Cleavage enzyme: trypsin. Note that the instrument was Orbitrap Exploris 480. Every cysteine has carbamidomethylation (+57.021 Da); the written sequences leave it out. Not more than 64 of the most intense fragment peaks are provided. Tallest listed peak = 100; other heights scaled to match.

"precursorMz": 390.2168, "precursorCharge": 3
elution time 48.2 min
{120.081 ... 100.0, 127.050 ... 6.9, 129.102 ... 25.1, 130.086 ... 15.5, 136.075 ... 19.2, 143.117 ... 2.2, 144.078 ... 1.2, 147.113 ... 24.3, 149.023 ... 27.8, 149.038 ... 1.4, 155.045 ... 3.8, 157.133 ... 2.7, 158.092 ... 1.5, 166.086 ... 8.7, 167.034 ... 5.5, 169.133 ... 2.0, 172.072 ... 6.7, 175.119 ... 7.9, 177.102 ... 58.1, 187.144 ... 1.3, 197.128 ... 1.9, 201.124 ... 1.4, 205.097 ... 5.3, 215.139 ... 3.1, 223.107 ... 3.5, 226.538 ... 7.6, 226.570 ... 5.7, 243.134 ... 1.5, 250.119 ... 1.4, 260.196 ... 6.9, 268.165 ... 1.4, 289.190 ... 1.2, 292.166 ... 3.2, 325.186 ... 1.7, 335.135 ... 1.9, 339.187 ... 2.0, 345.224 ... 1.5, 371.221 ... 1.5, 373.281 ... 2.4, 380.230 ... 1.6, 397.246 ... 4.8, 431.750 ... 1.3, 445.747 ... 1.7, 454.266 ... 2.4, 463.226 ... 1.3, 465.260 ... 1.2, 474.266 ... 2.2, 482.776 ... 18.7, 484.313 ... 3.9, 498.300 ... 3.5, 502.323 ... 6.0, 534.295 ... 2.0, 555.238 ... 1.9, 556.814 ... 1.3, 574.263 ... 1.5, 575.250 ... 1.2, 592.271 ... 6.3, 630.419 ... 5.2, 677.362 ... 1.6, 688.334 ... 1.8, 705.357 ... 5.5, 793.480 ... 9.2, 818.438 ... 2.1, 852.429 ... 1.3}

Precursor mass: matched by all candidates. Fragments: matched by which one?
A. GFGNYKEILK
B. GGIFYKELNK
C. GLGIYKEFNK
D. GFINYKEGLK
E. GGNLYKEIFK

A

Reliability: confident, 99%
Fragment matches:
* 120.081 = F immonium
* 177.102 = a2
* 129.102 = y1-H2O
* 147.113 = y1
* 136.075 = Y immonium
* 482.776 = y8(2+)
* 130.086 = y1-NH3
* 793.480 = y6
* 260.196 = y2
* 172.072 = internal-GN
* 502.323 = y4
* 205.097 = b2
* 630.419 = y5
* 397.246 = y6(2+)
* 484.313 = y4-H2O
* 292.166 = internal-YK
* 215.139 = internal-EI-CO
* 373.281 = y3
* 454.266 = y7(2+)
* 474.266 = y8-NH3(2+)
* 534.295 = internal-YKEI
* 335.135 = internal-GNY
* 243.134 = internal-EI
* 187.144 = y3(2+)
* 144.078 = internal-GN-CO